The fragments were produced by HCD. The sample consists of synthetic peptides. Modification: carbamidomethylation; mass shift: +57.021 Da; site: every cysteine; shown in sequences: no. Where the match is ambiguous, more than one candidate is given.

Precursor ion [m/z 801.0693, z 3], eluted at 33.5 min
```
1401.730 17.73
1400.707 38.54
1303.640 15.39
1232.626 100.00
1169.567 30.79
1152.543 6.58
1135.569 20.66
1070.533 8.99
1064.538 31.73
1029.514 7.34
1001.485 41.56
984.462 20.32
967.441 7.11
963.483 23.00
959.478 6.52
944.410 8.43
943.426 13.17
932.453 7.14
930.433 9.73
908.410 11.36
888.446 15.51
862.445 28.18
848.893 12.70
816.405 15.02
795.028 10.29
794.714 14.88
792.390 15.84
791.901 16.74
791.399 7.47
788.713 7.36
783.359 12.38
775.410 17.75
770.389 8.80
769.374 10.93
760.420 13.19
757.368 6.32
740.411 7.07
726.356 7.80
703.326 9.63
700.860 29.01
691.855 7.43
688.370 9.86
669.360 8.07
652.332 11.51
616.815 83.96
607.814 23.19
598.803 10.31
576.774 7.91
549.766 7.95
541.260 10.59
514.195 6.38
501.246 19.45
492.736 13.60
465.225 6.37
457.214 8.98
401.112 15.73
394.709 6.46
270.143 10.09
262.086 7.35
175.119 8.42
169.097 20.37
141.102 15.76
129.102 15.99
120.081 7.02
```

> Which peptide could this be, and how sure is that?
{"TCAKQNINAPAPATTSSWEVVR": "very strong"}

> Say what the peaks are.
175.12 = y1; 688.37 = y5; 775.41 = y6; 862.45 = y7; 963.48 = y8; 1064.54 = y9; 1135.57 = y10; 1232.63 = y11; 616.82 = y11++; 1303.64 = y12; 652.33 = y12++; 1400.71 = y13; 700.86 = y13++; 262.09 = b2; 703.33 = b6; 816.41 = b7; 930.43 = b8; 1001.49 = b9; 501.25 = b9++; 549.77 = b10++; 1169.57 = b11; 770.39 = b15++; 607.81 = y11-H2O++; 691.86 = y13-H2O++; 457.21 = b8-NH3++; 984.46 = b9-NH3; 492.74 = b9-NH3++; 541.26 = b10-NH3++; 1152.54 = b11-NH3; 576.77 = b11-NH3++; 848.89 = b17-NH3++; 141.10 = internal AP-CO; 169.10 = internal AP; 270.14 = internal PAT

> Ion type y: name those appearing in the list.
y1, y5, y6, y7, y8, y9, y10, y11, y12 and y13.